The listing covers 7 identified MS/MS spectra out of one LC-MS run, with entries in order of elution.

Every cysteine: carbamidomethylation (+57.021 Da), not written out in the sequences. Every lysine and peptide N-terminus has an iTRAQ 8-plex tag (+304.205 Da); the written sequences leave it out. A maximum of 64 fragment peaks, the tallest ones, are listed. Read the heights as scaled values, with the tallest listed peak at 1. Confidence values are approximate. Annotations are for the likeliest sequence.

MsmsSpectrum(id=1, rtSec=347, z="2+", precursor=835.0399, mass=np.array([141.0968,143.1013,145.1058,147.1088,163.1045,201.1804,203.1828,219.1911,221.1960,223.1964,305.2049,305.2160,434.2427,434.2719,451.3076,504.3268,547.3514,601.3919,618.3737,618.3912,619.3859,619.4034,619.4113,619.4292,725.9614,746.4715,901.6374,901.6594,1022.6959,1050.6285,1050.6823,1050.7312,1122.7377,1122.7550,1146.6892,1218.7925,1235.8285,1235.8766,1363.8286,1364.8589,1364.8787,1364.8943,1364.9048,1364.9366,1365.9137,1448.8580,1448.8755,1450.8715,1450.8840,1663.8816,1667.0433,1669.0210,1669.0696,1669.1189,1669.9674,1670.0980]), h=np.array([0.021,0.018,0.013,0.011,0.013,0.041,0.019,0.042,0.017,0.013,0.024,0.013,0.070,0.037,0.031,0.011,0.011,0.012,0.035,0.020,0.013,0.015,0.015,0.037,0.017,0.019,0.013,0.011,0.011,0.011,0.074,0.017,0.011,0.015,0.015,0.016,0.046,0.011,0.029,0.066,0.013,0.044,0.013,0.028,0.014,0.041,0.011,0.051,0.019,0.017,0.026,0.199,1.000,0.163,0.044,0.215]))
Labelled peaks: {"618.3737": "b3", "619.4113": "y3", "1050.6823": "b4", "1122.7377": "y5", "1218.7925": "y6-NH3", "1235.8285": "y6", "1669.0696": "parent"}
Putative peptide: EIAKPAK (fairly confident, 90%)

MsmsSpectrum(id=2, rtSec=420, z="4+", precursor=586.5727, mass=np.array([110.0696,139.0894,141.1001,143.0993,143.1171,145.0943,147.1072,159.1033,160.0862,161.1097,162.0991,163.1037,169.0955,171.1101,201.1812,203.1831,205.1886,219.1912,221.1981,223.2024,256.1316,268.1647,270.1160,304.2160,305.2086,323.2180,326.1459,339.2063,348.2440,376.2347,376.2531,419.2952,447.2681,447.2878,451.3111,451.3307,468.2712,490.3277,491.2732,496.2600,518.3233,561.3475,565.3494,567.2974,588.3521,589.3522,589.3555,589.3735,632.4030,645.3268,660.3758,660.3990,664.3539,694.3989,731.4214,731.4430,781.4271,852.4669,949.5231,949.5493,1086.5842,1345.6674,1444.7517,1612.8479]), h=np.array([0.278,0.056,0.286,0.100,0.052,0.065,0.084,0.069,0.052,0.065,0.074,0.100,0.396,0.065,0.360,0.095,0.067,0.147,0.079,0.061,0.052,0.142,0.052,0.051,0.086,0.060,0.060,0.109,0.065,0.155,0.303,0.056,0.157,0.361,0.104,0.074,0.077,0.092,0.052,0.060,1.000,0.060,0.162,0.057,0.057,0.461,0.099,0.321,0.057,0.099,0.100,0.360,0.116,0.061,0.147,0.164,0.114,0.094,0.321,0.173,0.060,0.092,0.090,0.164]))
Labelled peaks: {"110.0696": "H immonium", "141.1001": "internal-AP-CO", "143.1171": "internal-AV-CO", "169.0955": "internal-AP", "171.1101": "internal-AV", "268.1647": "internal-PAV", "305.2086": "intact tag", "326.1459": "internal-STH", "376.2531": "b1", "419.2952": "a2", "447.2878": "b2", "451.3111": "y1", "490.3277": "a3", "518.3233": "b3", "589.3555": "b4", "632.4030": "a5", "660.3990": "b5", "664.3539": "y11-H2O++", "694.3989": "y4", "731.4430": "b6", "781.4271": "y5", "852.4669": "y6", "949.5231": "y7", "1086.5842": "y8", "1444.7517": "y12", "1612.8479": "y14"}
Putative peptide: AAAAAAPAVASTHPASEGGK (confident, 99%)

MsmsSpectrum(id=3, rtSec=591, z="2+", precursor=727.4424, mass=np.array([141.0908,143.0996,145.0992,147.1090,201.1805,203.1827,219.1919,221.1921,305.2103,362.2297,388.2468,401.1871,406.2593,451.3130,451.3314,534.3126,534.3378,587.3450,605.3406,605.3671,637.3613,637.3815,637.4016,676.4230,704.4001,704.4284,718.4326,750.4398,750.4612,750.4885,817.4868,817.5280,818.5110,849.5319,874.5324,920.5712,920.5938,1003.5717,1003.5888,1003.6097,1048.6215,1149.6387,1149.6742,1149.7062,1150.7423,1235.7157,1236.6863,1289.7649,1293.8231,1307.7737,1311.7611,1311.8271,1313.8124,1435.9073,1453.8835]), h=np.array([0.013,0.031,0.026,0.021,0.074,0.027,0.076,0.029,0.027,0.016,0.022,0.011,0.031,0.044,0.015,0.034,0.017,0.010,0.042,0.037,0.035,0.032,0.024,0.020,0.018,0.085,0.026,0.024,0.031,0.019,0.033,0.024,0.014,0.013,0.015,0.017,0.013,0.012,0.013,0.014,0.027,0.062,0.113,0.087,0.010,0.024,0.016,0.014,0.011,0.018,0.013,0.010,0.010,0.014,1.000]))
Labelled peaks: {"305.2103": "intact tag", "406.2593": "b1", "451.3130": "y1", "534.3126": "b2", "587.3450": "b3-H2O", "605.3671": "b3", "637.3815": "y3", "704.4284": "b4", "718.4326": "parent-H2O++", "750.4612": "y4", "849.5319": "y5", "874.5324": "b6", "920.5712": "y6", "1003.5717": "b7", "1048.6215": "y7", "1453.8835": "parent"}
Putative peptide: TQAVLGEK (confident, 99%)

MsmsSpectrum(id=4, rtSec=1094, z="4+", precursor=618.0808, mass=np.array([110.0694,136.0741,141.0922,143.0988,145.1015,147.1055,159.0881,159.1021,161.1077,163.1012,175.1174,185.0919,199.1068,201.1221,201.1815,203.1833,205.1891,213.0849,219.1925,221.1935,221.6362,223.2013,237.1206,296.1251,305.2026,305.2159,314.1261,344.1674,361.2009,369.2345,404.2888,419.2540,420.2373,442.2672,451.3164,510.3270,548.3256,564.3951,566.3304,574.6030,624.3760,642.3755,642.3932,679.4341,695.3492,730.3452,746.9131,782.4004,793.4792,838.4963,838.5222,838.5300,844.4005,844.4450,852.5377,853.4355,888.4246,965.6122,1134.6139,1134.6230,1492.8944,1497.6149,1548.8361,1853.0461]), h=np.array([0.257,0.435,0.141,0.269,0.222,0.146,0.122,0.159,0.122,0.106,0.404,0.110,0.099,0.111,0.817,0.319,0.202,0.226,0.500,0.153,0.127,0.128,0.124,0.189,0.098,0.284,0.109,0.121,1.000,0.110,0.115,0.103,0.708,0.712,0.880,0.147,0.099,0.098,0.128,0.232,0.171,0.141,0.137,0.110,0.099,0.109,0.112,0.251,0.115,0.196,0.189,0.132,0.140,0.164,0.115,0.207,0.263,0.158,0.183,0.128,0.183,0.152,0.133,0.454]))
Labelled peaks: {"110.0694": "H immonium", "136.0741": "Y immonium", "221.6362": "b1++", "369.2345": "b4-H2O++", "442.2672": "b1", "451.3164": "y1", "564.3951": "y2", "624.3760": "b3-H2O", "642.3932": "b3", "679.4341": "y3", "793.4792": "y4", "838.4963": "b5-H2O", "1134.6139": "b7"}
Putative peptide: HLSLTYDTPDTQNDIK (fairly confident, 90%)

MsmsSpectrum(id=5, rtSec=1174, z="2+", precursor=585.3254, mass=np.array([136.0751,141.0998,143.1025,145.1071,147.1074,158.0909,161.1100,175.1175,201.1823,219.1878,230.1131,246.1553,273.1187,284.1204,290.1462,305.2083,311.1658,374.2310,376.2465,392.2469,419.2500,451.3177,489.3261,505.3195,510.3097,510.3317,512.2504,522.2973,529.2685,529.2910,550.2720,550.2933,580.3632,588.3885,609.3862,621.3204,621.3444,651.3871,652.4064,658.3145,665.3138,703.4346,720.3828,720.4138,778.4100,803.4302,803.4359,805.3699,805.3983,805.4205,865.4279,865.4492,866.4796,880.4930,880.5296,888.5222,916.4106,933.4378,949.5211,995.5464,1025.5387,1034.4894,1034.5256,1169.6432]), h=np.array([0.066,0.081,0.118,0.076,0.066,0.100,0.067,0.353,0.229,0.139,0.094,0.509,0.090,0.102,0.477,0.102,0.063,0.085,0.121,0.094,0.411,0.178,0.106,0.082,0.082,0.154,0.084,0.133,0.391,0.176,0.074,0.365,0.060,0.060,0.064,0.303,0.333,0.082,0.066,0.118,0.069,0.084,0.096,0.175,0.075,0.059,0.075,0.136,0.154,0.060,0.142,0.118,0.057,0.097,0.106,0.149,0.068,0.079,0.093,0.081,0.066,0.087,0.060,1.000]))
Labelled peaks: {"158.0909": "y1-NH3", "175.1175": "y1", "273.1187": "y2-NH3", "290.1462": "y2", "392.2469": "b1", "505.3195": "b2", "652.4064": "b3", "665.3138": "y5", "778.4100": "y6", "880.4930": "b5", "995.5464": "b6", "1169.6432": "parent"}
Putative peptide: SLFIDDR (fairly confident, 95%)

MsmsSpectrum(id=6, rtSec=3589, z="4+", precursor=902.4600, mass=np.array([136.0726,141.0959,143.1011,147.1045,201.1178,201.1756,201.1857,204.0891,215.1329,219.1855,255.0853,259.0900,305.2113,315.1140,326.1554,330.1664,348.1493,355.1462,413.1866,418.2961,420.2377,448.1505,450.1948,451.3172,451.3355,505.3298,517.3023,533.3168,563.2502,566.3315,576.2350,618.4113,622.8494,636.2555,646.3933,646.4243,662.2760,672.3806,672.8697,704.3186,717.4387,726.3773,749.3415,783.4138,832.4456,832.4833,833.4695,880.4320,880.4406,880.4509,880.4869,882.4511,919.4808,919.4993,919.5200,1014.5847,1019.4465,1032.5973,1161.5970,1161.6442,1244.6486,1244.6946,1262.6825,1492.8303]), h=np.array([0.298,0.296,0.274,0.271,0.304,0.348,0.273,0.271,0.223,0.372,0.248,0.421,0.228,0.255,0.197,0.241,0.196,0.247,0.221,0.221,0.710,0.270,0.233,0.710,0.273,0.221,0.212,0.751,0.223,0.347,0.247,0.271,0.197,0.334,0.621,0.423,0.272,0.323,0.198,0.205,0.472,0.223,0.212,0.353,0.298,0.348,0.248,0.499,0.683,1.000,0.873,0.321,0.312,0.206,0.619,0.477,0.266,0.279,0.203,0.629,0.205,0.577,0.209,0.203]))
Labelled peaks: {"305.2113": "intact tag", "315.1140": "internal-PGC", "330.1664": "internal-SIE", "420.2377": "b1", "451.3172": "y1", "505.3298": "a2", "533.3168": "b2", "618.4113": "a3", "717.4387": "b4", "726.3773": "y3", "832.4833": "b5", "880.4509": "y5", "919.4993": "b6", "1014.5847": "b7-H2O", "1032.5973": "b7", "1161.6442": "b8", "1244.6486": "b9-H2O", "1262.6825": "b9"}
Putative peptide: DLIADSIETVMSAQWYDGNISIPGCDK (fairly confident, 90%)

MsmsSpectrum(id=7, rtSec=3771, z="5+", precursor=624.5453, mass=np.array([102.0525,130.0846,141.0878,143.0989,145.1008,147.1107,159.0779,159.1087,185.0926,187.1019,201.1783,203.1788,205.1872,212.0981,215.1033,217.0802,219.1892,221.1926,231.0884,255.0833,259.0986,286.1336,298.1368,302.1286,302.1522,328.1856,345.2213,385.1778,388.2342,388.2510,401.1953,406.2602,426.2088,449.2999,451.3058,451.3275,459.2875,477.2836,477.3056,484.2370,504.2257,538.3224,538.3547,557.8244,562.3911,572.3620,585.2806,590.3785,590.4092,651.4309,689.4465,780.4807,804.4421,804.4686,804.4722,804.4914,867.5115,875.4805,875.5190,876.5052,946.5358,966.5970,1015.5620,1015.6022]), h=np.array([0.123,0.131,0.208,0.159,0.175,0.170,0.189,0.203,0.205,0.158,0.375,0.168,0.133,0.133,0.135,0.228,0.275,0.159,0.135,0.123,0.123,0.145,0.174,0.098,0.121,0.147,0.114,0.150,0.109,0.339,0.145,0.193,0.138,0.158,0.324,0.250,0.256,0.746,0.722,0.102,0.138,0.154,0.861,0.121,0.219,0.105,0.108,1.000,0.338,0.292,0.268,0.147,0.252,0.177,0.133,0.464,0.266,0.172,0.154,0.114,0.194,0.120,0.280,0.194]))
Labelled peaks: {"328.1856": "internal-LVD", "406.2602": "b1", "449.2999": "a2", "459.2875": "b2-H2O", "477.3056": "b2", "538.3547": "y2", "562.3911": "a3", "572.3620": "b3-H2O", "590.3785": "b3", "651.4309": "y3", "689.4465": "b4", "780.4807": "y4", "804.4722": "b5", "867.5115": "y5", "875.5190": "b6", "946.5358": "b7", "1015.5620": "b8-H2O"}
Putative peptide: TALVDAASVSSLMTTTEAVVSELSK (fairly confident, 90%)

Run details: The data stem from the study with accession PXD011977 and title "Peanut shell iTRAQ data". The sample material stems from Arachis hypogaea. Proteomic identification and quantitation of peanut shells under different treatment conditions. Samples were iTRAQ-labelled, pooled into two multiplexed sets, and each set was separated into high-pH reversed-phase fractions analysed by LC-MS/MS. The sample: run type: fraction series; material: shell; extract: high-pH reversed-phase peptide fraction; itraq channels: mixed treatment conditions. Digestion of the proteins employed trypsin. The spectra were recorded on TripleTOF 5600.